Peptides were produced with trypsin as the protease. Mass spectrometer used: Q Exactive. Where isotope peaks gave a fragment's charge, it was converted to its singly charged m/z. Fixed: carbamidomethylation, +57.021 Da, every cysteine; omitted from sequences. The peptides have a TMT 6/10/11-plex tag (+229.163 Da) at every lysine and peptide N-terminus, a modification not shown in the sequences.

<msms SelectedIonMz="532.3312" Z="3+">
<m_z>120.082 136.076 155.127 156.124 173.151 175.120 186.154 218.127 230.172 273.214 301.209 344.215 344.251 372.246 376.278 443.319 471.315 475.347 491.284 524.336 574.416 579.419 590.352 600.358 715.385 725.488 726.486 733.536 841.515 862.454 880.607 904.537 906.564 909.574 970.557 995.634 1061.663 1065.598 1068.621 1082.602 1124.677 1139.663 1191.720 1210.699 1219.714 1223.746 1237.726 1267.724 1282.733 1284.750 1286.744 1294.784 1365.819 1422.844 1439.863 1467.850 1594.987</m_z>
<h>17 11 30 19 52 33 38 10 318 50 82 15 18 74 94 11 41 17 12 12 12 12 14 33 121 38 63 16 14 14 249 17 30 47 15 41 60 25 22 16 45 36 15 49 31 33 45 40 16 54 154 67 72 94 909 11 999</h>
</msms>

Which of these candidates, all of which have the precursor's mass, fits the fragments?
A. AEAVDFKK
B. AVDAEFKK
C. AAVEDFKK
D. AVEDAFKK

C = AAVEDFKK. Ion matches (b and y): 10 for A, 8 for B, 14 for C and 8 for D.

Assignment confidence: 99%
Marked peaks: 376.278: y_1; 733.536: y_2; 880.607: y_3; 995.634: y_4; 1124.677: y_5; 1223.746: y_6; 1294.784: y_7; 301.209: b_1; 372.246: b_2; 471.315: b_3; 600.358: b_4; 715.385: b_5; 862.454: b_6; 1219.714: b_7; 273.214: a_1; 344.251: a_2; 443.319: a_3; 1191.720: a_7; 1594.987: prec; 120.082: immonium F; 230.172: tag ion